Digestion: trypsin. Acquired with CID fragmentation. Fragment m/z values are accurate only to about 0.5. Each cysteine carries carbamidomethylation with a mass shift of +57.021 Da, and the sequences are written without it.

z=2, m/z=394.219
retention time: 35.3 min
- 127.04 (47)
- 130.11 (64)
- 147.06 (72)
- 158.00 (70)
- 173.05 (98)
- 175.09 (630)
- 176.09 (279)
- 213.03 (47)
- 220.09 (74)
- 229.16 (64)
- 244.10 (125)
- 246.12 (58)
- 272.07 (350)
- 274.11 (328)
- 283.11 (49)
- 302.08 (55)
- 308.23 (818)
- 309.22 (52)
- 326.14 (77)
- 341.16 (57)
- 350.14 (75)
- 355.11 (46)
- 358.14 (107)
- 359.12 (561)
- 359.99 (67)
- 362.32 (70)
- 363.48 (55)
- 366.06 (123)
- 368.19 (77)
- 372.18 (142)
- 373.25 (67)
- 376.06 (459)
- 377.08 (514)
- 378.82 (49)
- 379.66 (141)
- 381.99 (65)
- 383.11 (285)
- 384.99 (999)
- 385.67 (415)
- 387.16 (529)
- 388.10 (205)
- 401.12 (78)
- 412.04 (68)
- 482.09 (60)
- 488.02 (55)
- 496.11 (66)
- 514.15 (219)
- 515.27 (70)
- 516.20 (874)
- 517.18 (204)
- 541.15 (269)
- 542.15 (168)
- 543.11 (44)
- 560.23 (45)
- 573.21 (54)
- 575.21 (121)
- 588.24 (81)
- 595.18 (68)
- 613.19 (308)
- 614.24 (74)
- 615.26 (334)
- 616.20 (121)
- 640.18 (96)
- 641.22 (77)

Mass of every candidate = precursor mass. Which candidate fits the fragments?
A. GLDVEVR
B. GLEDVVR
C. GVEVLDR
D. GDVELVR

D: GDVELVR. The counts of b and y ions that match are 7 for A, 8 for B, 4 for C and 12 for D.

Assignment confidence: almost certain, 99%
Annotation: 158.00: y1-NH3, 173.05: b2, 175.09: y1, 244.10: a3, 272.07: b3, 274.11: y2, 308.23: y5²⁺, 383.11: b4-H2O, 384.99: p-H2O²⁺, 387.16: y3, 401.12: b4, 496.11: b5-H2O, 514.15: b5, 515.27: b5 iso1, 516.20: y4, 517.18: y4 iso1, 595.18: b6-H2O, 613.19: b6, 614.24: b6 iso1, 615.26: y5, 616.20: y5 iso1